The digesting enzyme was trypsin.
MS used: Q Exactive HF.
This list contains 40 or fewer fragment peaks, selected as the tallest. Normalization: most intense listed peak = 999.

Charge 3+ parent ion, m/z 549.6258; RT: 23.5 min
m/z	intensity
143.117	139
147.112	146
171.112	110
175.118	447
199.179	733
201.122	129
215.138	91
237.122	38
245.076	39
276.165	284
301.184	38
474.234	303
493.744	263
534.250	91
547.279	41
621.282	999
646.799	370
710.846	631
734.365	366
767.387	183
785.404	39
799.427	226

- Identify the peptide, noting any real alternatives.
  LLKDEADKISEETR
Estimated probability: 99%
Runners-up: none in contention

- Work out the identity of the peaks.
  175.118: y_1 | 276.165: y_2 | 534.250: y_4 | 621.282: y_5 | 734.365: y_6 | 646.799: y_11^2 | 710.846: y_12^2 | 474.234: y_12^3 | 767.387: y_13^2 | 785.404: b_7 | 199.179: a_2 | 201.122: int(IS) | 245.076: int(DE)